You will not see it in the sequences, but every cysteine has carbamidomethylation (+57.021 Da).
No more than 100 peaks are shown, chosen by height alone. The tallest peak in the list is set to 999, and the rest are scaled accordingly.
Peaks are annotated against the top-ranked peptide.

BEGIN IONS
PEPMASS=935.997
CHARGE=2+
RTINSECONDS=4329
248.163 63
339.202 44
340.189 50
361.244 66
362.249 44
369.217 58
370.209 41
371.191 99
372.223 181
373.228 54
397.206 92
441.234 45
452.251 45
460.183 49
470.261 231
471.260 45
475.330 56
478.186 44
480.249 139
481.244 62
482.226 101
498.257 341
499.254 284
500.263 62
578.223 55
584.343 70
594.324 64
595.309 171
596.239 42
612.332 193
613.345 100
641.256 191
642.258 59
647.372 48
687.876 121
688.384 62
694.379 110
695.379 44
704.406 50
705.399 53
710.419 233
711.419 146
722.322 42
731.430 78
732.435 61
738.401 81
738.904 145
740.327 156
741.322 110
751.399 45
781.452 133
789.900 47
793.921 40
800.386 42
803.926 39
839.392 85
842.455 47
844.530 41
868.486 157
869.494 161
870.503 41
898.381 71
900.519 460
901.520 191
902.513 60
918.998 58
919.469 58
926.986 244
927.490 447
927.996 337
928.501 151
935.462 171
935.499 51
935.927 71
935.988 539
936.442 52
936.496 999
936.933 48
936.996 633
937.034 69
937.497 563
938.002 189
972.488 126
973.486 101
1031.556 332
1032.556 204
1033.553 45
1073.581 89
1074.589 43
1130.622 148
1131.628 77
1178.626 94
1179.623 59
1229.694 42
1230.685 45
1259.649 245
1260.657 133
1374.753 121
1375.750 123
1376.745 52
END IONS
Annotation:
* 248.16 = y2+
* 361.24 = y3+
* 731.43 = y6+
* 844.53 = y7+
* 1073.58 = y9+
* 1259.65 = y11+
* 371.19 = b3+
* 612.33 = b5+
* 481.24 = b4-H2O+
* 482.23 = b4-NH3+
* 594.32 = b5-H2O+
* 595.31 = b5-NH3+
* 584.34 = a5+
* 926.99 = prec-H2O++
* 927.49 = prec-NH3++
* 935.99 = prec++
* 732.44 = y6+ isotope
* 928.00 = prec-NH3++ isotope
* 928.50 = prec-NH3++ 2nd isotope
* 936.50 = prec++ isotope
* 937.00 = prec++ 2nd isotope
* 937.50 = prec++ 3rd isotope
* 1074.59 = y9+ isotope
* 1260.66 = y11+ isotope
Plausible peptides:
1) QIEQLGEDNIEQLITK (99%)
Chemical formula: C80H135N21O30
Calculated mass: 1869.9684 Da
Share of listed intensity explained: 42%
Cleavages seen: 7 of 15
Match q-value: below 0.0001
Observed mass: 1869.979 Da
Residues the ladder does not order: Q1-E3, Q4-L5, G6-E7, D8-N9, E11-L13, T15-K16
Likely also present: GPIETPVFMPVGTQGTLK, 2+, precursor 936.50. Ions: b4+ 397.21, b5+ 498.26, y6+ 647.37, b7+ 694.38, y9+ 900.52, b9+ 972.49, y10+ 1031.56, y11+ 1178.63, y13+ 1374.75

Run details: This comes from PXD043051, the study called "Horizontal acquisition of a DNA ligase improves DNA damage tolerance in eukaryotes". Organism: Adineta vaga. Protein cleavage by trypsin. Note that the instrument was timsTOF Pro.